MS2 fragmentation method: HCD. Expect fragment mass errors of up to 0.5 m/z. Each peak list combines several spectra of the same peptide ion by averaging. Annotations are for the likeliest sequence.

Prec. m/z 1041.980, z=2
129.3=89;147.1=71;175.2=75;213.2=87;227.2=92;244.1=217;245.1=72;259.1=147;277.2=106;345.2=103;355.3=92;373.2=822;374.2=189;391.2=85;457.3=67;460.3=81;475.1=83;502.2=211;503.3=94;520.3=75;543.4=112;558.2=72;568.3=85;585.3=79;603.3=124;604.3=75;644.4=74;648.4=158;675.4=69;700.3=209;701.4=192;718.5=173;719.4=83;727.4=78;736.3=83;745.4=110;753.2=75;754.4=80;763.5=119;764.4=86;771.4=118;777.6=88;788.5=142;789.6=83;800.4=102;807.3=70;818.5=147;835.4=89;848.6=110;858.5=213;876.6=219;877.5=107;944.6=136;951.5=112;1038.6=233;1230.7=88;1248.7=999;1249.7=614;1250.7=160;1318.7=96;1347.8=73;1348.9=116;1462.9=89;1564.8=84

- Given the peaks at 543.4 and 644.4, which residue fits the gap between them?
  Spacing 101.0 -> threonine (T), residue mass 101.0.

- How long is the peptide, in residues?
  19 amino acid residues.

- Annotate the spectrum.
  - 147.1: y1 +K
- 373.2: y3 +PE
- 543.4: y5 +GI
- 644.4: y6 +T
- 701.4: y7 +G
- 788.5: y8 +S
- 951.5: y9 +Y
- 1038.6: y10 +S
- 1248.7: y12 +PI
- 1347.8: y13 +V
- 1462.9: y14 +D
- 277.2: b2 +EM[Oxidation]
- 391.2: b3 +N
- 520.3: b4 +E
- 736.3: b6 +TD
- 835.4: b7 +V
- 355.3: y3-H2O
- 771.4: y8-NH3
- 1230.7: y12-H2O
- 502.2: b4-H2O
- 603.3: b5-H2O
- 807.3: a7
- 259.1: b2-H2O or y2-NH3
- 789.6: y8 isotope
- 1249.7: y12 isotope

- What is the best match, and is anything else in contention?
  EM[Oxidation]NETDVPISYSGTGIPEK - almost certain

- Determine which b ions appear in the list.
  b2, b3, b4, b6 and b7.